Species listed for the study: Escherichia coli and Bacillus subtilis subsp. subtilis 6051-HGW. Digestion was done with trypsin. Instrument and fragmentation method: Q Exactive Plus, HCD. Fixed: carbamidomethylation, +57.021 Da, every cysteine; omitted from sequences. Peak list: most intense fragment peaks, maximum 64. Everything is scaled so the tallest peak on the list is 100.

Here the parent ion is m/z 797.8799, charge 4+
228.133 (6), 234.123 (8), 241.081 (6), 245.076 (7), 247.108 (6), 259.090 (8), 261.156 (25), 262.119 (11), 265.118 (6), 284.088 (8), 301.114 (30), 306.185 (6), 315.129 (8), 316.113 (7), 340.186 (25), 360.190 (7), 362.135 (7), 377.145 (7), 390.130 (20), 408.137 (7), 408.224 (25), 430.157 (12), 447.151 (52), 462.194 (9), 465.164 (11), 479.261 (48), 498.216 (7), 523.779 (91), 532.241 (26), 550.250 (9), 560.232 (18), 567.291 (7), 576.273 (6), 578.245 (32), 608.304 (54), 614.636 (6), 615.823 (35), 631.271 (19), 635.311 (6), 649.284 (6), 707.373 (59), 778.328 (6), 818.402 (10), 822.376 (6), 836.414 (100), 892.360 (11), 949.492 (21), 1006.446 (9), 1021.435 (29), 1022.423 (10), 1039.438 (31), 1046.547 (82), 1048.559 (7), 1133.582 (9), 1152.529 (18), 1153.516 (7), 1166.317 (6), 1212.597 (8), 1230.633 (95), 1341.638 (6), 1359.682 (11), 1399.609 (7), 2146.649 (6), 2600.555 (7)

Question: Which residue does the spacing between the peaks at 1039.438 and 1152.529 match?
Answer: The separation is 113.091, consistent with leucine or isoleucine (L/I) at residue mass 113.084.

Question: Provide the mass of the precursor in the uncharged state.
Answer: The calculation (m/z − 1.00728) × 4 returns 3187.490 Da.

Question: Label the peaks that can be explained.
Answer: y2+ (261.156) | y3+ (408.224) | y4+ (479.261) | y5+ (608.304) | y6+ (707.373) | y7+ (836.414) | y8+ (949.492) | y9+ (1046.547) | y9++ (523.779) | y10+ (1133.582) | y10++ (567.291) | y11+ (1230.633) | y11++ (615.823) | y12+ (1359.682) | b2+ (245.076) | b3+ (408.137) | b4+ (465.164) | b5+ (578.245) | b6+ (649.284) | b7+ (778.328) | b8+ (892.360) | b9+ (1039.438) | b10+ (1152.529) | y7-H2O+ (818.402) | b3-H2O+ (390.130) | b4-H2O+ (447.151) | b5-H2O+ (560.232) | b6-H2O+ (631.271) | b9-H2O+ (1021.435) | b9-NH3+ (1022.423) | b12-NH3+ (1399.609) | a5+ (550.250) | LN internal (228.133) | NF-CO internal (234.123) | EE-H2O internal (241.081) | YT-H2O internal (247.108) | EE internal (259.090) | NF internal (262.119) | YT internal (265.118) | NGE internal (301.114) | AEN internal (315.129) | GEE internal (316.113) | PIE internal (340.186) | NGEE internal (430.157) | AENF internal (462.194)

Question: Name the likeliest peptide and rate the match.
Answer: EDYGIAENFLYTLNGEEPSPIEVEAFNK - 0.99